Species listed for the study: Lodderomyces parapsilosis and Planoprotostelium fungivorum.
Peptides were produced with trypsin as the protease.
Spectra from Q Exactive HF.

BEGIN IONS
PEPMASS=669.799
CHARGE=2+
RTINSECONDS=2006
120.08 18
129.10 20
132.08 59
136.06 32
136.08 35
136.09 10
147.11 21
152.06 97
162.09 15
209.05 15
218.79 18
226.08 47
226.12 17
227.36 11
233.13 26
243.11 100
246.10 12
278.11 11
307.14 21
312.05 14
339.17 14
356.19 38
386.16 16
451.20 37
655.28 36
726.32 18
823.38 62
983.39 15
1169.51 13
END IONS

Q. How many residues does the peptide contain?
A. Peptide length = 12 residues.

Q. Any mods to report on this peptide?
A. Yes: carbamidomethylation on C4 and carbamidomethylation on C11.

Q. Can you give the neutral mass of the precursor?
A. From (m/z − 1.00728) × 2 we get 1337.583 Da.

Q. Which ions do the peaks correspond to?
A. imm F at 120.08 | y_1-H2O+ at 129.10 | y_1+ at 147.11 | b_2-NH3+ at 226.08 | int PAG at 226.12 | b_2+ at 243.11 | y_2+ at 307.14 | b_3-NH3+ at 339.17 | b_3+ at 356.19 | y_4+ at 451.20 | y_6+ at 655.28 | y_7+ at 726.32 | y_8+ at 823.38

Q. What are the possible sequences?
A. NQLC[Carbamidomethyl]PAGFGSC[Carbamidomethyl]K
Probability: 0.99

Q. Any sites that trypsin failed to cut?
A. No missed sites.

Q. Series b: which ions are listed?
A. b2 and b3.

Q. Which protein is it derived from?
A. Beta-1,3(4)-glucanase LIC1 (PROFUN_02007, A0A2P6NB51, Planoprotostelium fungivorum), residues 350 to 361.

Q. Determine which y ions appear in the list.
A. y1, y2, y4, y6, y7 and y8.